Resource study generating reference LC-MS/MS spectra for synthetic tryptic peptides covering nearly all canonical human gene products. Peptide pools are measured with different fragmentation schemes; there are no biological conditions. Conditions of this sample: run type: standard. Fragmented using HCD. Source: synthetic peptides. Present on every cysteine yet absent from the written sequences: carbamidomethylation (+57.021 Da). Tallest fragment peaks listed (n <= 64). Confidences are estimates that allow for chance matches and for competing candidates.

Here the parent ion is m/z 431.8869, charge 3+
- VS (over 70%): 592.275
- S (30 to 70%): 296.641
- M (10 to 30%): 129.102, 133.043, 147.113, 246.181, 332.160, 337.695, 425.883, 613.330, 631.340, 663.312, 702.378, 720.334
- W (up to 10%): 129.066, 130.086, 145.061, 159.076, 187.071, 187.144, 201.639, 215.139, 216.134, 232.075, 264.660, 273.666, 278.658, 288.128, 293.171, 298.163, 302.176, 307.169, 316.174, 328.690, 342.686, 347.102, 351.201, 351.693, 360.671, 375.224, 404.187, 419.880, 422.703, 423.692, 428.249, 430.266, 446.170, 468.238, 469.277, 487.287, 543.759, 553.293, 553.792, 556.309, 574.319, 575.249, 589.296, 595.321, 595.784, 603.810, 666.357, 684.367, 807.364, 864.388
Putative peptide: SKTLGSGACGEVK - 99%
Mods: only the fixed ones | Formula: C52H92N16O20S | Precursor mass error: -0.4 ppm | Explained intensity: 85% | Precursor neutral mass: 1292.639 Da | Stretches of unproven order: T3-L4, C9-G10
Fragment annotation:
  592.28 y5
  296.64 y5 2+
  631.34 b7
  720.33 y7
  663.31 y6
  246.18 y2
  133.04 imm C(cam)
  129.10 y1-H2O
  613.33 b7-H2O
  425.88 precursor-H2O 3+
  332.16 y6 2+
  147.11 y1
  702.38 b8
  307.17 b7-H2O 2+
  487.29 b5
  360.67 y7 2+
  684.37 b8-H2O
  347.10 internal CGE
  216.13 b2
  187.14 internal TL-CO
  404.19 y8 2+
  423.69 y9-H2O 2+
  430.27 b4
  342.69 b8-H2O 2+
  864.39 y9
  574.32 b6
  316.17 b7 2+
  556.31 b6-H2O
  575.25 y5-NH3
  215.14 internal TL
  145.06 internal GS
  446.17 internal CGEV
  130.09 y1-NH3
  351.69 b8 2+
  807.36 y8
  469.28 b5-H2O
  288.13 y5-NH3 2+
  187.07 internal GE
  129.07 internal GA
  159.08 internal GE-CO
  603.81 y12 2+
  278.66 b6-H2O 2+
  422.70 b9-H2O 2+
  375.22 y3
  232.08 internal AC